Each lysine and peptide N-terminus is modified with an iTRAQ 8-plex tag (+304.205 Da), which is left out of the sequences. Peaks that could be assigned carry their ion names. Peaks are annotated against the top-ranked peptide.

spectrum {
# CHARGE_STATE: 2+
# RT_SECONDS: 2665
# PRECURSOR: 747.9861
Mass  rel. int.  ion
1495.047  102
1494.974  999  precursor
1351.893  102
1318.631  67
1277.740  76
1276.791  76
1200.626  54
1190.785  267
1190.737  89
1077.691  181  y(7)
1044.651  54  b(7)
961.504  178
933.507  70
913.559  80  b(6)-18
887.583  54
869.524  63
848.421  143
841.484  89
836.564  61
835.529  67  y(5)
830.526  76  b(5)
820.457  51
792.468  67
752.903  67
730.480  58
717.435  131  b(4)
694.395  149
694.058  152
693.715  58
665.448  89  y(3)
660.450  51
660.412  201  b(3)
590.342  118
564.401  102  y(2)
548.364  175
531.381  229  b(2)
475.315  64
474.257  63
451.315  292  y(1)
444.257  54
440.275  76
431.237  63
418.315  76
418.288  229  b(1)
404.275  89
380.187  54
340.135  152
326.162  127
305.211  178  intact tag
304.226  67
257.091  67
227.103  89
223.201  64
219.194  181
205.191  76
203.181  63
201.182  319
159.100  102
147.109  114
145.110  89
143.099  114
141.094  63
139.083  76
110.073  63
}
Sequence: LLEGITLK - 0.99
Elemental formula: C55[13C]14H123N15[15N]2O18
Error: -4.4 ppm
Explained intensity: 38%
Protein match: Carbon monoxide dehydrogenase (TEU_06080, A0A097QTX6)
Residues: 126-133
Stretches of unproven order: none

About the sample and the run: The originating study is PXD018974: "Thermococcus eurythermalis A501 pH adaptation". The sample comes from Thermococcus eurythermalis. Conditions of this sample: strain: A501; material: cells; medium: Thermococcales rich medium; time: mid-exponential phase; mixed conditions: pH 4, pH 7 (control), pH 9; genome: CP008887-CP008888. Peptides were produced with trypsin as the protease. Run on TripleTOF 5600.